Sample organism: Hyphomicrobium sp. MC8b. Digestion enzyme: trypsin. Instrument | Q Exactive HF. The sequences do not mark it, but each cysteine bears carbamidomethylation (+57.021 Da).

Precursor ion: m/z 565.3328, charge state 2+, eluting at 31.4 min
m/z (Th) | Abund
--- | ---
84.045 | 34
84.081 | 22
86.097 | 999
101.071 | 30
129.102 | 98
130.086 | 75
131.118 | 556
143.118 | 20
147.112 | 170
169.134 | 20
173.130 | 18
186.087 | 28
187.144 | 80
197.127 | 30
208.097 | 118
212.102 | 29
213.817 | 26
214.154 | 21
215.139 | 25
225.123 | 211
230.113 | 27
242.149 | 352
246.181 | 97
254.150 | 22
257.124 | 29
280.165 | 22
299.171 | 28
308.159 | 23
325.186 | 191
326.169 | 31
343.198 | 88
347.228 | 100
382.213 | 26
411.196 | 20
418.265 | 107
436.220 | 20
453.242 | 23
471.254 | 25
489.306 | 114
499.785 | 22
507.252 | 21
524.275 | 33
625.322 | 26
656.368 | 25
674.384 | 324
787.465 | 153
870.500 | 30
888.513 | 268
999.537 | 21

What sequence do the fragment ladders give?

With a charge of 2+, the precursor at m/z 565.3328 amounts to 1128.651 Da as a neutral molecule.

y series read C-terminus first; origin at water plus a proton (19.018):
y1 147.112: +128.094 = K
y2 246.181: +99.069 = V
y3 347.228: +101.047 = T
y4 418.265: +71.037 = A
y5 489.306: +71.041 = A
y7 674.384: +185.078 = possibly A + N, or G + Q
y8 787.465: +113.081 = L/I
y9 888.513: +101.048 = T
Mass difference, last y ion to MH+: 241.15 = possibly L/I + Q

The b series goes from the N-terminus, and its starting value is a proton (1.007):
b2 242.149: +241.142 = possibly L/I + Q
b3 343.198: +101.049 = T

That gives [gap 241.142]TL[gap 185.078]AATVK; these steps do not settle the rest. Any L could be I.

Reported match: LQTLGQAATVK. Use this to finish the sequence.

- LQ: calculated 241.143, observed 241.142
- GQ: calculated 185.080, observed 185.078
The whole peptide comes to 1128.650 Da, against 1128.651 measured.

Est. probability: 99%
Fragment assignments: 147.112 y1 | 246.181 y2 | 347.228 y3 | 418.265 y4 | 489.306 y5 | 674.384 y7 | 787.465 y8 | 888.513 y9 | 242.149 b2 | 343.198 b3 | 129.102 y1-18 | 130.086 y1-17 | 656.368 y7-18 | 870.500 y9-18 | 999.537 y10-17 | 499.785 y10-18(2+) | 225.123 b2-17 | 325.186 b3-18 | 326.169 b3-17 | 214.154 a2 | 186.087 internal GQ | 187.144 internal TL-28 | 197.127 internal TL-18 | 212.102 internal QT-18 | 215.139 internal TL | 230.113 internal QT | 257.124 internal GQA | 299.171 internal LGQ | 84.045 Q-17 immonium | 84.081 K-17 immonium | 86.097 L/I immonium | 101.071 Q immonium